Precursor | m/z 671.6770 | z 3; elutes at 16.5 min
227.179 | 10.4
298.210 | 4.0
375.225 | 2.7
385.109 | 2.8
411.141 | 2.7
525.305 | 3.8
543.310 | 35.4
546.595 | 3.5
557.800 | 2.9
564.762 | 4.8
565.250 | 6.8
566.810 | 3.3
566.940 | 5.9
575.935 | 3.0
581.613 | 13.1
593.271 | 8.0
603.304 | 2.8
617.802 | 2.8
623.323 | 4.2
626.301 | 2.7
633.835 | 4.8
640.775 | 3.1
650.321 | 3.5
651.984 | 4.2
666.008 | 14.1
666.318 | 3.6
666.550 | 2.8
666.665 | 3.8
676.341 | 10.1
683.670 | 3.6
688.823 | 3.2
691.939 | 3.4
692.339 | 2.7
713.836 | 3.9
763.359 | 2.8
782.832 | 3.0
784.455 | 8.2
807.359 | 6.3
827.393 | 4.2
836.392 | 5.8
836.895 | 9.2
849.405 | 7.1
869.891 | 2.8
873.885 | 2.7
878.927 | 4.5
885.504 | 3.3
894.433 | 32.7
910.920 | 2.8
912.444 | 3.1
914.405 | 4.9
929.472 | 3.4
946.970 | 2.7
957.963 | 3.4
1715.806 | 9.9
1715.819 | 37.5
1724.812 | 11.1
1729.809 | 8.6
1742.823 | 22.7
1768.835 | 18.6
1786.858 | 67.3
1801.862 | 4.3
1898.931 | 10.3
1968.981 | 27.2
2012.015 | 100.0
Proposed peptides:
1. IIAPEISGHDATLQPAIDK and an aluminium ion in place of three protons (+23.958 Da), position not fixed by the fragments - 0.40
Fragment annotation:
227.179 | 10.4 (b2)
298.210 | 4.0 (b3)
375.225 | 2.7 (y3)
385.109 | 2.8 (?)
411.141 | 2.7 (?)
525.305 | 3.8 (y5-H2O)
543.310 | 35.4 (y5)
546.595 | 3.5 (?)
557.800 | 2.9 (?)
564.762 | 4.8 (b11²⁺)
565.250 | 6.8 (?)
566.810 | 3.3 (?)
566.940 | 5.9 (?)
575.935 | 3.0 (?)
581.613 | 13.1 (?)
593.271 | 8.0 (?)
603.304 | 2.8 (?)
617.802 | 2.8 (?)
623.323 | 4.2 (?)
626.301 | 2.7 (?)
633.835 | 4.8 (?)
640.775 | 3.1 (?)
650.321 | 3.5 (?)
651.984 | 4.2 (?)
666.008 | 14.1 (precursor-NH3³⁺)
666.318 | 3.6 (?)
666.550 | 2.8 (?)
666.665 | 3.8 (?)
676.341 | 10.1 (?)
683.670 | 3.6 (?)
688.823 | 3.2 (y13²⁺)
691.939 | 3.4 (?)
692.339 | 2.7 (?)
713.836 | 3.9 (?)
763.359 | 2.8 (?)
782.832 | 3.0 (?)
784.455 | 8.2 (y7)
807.359 | 6.3 (?)
827.393 | 4.2 (?)
836.392 | 5.8 (?)
836.895 | 9.2 (?)
849.405 | 7.1 (y16-H2O²⁺)
869.891 | 2.8 (?)
873.885 | 2.7 (?)
878.927 | 4.5 (?)
885.504 | 3.3 (y8)
894.433 | 32.7 (?)
910.920 | 2.8 (?)
912.444 | 3.1 (?)
914.405 | 4.9 (?)
929.472 | 3.4 (?)
946.970 | 2.7 (?)
957.963 | 3.4 (?)
1715.806 | 9.9 (?)
1715.819 | 37.5 (y16)
1724.812 | 11.1 (?)
1729.809 | 8.6 (?)
1742.823 | 22.7 (?)
1768.835 | 18.6 (y17-H2O)
1786.858 | 67.3 (y17)
1801.862 | 4.3 (?)
1898.931 | 10.3 (?)
1968.981 | 27.2 (?)
2012.015 | 100.0 (?)

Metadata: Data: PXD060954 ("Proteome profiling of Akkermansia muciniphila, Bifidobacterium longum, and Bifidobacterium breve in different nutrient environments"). The sample was taken from Akkermansia muciniphila ATCC BAA-835. The sample: strain: ATCC BAA-835; treatment: monoculture; medium: BHI base medium; material: cell pellet; time: 24 h. Enzyme: trypsin. Acquired on timsTOF Pro.